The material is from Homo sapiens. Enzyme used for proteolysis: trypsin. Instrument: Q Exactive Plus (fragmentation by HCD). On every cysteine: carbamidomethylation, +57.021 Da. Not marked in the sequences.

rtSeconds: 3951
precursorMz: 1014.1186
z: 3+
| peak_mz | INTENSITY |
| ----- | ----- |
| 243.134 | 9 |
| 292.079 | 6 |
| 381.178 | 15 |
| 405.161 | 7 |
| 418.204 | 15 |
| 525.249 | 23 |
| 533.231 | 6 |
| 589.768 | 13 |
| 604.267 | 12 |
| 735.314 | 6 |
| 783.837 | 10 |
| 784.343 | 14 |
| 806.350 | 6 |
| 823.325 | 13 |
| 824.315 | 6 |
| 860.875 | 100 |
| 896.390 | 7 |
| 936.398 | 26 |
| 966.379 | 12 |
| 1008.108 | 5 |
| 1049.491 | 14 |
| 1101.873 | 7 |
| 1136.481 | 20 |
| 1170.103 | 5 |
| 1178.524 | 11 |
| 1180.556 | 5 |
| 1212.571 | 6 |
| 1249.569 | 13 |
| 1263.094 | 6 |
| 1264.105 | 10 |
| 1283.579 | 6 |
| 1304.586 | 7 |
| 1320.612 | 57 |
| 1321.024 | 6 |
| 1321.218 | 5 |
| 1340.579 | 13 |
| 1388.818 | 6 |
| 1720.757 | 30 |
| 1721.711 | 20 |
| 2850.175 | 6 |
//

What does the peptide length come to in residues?
A total of 28 residues.

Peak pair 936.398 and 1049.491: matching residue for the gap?
The spacing of 113.093 matches leucine or isoleucine (L/I), whose residue mass is 113.084.

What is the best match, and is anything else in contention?
HFQSYCLLEAAPGPEGFGLCAMAN[+0.9840]GEGR (99%)

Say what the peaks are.
418.204 [y4], 533.231 [y5], 604.267 [y6], 735.314 [y7], 806.350 [y8], 966.379 [y9], 1136.481 [y11], 1340.579 [y13], 783.837 [y15^2], 1720.757 [y17], 860.875 [y17^2], 896.390 [y18^2], 823.325 [b6], 936.398 [b7], 1049.491 [b8], 525.249 [b8^2], 1178.524 [b9], 589.768 [b9^2], 1249.569 [b10], 1320.612 [b11], 1008.108 [prec-H2O^3], 243.134 [int LE], 381.178 [int PGPE], 784.343 [y15^2 13C]

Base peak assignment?
m/z 860.875, ion y17^2, the last 17 residues (PGPEGFGLCAMANGEGR), charge 2+.